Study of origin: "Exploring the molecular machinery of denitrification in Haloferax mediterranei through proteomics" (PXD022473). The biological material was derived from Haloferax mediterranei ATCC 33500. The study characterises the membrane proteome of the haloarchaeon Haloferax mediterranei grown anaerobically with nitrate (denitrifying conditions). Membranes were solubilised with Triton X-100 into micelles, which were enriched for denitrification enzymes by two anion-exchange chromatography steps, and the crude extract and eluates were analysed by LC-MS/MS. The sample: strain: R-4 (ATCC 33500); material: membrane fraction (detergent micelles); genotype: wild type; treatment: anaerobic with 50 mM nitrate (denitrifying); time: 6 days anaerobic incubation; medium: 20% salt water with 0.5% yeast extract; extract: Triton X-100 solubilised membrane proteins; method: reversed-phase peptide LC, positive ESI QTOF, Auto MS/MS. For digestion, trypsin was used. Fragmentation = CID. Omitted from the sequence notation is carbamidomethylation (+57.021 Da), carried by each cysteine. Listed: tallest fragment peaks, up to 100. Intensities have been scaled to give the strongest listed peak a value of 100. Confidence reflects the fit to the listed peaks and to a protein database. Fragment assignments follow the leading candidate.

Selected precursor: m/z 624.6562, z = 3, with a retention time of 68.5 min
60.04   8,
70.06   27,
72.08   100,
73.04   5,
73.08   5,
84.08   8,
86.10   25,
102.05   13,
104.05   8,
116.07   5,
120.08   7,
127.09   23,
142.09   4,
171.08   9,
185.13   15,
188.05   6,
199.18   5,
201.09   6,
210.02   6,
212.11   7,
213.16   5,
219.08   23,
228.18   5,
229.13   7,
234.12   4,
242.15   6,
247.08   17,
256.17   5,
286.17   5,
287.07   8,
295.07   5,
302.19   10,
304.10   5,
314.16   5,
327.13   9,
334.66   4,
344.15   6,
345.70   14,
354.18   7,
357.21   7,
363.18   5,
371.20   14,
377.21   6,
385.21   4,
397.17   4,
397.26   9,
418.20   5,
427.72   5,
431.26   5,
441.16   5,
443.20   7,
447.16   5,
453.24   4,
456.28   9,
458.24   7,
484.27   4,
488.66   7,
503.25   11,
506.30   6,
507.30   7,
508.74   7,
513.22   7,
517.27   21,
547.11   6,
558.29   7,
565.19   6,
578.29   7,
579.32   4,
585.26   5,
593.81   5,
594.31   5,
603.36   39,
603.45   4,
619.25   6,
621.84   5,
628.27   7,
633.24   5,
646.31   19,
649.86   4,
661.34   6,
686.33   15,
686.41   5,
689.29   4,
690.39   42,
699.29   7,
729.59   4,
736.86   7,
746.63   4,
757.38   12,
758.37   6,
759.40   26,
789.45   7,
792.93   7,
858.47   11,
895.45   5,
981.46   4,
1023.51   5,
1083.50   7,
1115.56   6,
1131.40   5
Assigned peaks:
506.30: y4
603.36: y5 +P
302.19: y5++
690.39: y6 +S
345.70: y6++
789.45: y7 +V
1115.56: y10 +PDN
558.29: y10++
593.81: y11++ +A
185.13: b2 +LA
256.17: b3 +A
385.21: b4 +E
484.27: b5 +V
686.33: b7 +SD
757.38: b8 +A
1083.50: b11 +PDN
357.21: a4
327.13: PDN internal
60.04: immonium S
70.06: immonium P
72.08: immonium V
86.10: immonium L/I
102.05: immonium E
120.08: immonium F
594.31: y11++ iso1
Proposed peptide: LAAEVSDAPDNVSPAFIR - firm
Theoretical neutral mass: 1870.9425 Da
Precursor mass error: +2.3 ppm
Share of listed intensity explained: 42%
Backbone bonds with an ion: 10 of 17
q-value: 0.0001
Protein match: Alpha/beta hydrolase (HFX_1650, I3R546)
Residues: 151-168
Protein's organism: Haloferax mediterranei